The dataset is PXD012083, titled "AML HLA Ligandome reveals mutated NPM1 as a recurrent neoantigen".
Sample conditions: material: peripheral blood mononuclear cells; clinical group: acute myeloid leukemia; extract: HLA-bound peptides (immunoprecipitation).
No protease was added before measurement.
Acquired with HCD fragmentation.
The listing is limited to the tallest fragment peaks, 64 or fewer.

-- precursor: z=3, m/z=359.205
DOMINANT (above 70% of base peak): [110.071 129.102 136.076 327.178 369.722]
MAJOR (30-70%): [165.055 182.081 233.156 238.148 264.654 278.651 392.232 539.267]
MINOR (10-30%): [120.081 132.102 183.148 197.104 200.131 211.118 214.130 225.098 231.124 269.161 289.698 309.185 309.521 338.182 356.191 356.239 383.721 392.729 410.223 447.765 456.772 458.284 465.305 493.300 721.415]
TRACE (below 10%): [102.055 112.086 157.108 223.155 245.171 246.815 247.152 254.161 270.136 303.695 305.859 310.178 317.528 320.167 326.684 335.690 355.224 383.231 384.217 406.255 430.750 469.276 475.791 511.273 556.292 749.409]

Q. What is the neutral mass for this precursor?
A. 1074.593 Da, the result of (m/z minus 1.00728) times 3.

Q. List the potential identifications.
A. RRNEPIKY [0.99]

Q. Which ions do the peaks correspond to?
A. 102.055 E immonium, 112.086 R-NH3 immonium, 136.076 Y immonium, 157.108 b2++, 182.081 y1, 214.130 b3++, 270.136 b4-NH3++, 278.651 b4++, 310.178 y2, 327.178 b5++, 383.721 b6++, 410.223 b3-NH3, 447.765 b7++, 539.267 b4-NH3, 556.292 b4, 749.409 b6-NH3

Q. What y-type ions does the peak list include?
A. y1 and y2.

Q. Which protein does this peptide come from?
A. Probable ribosome biogenesis protein RLP24 (RSL24D1, Q9UHA3), residues 74 to 81.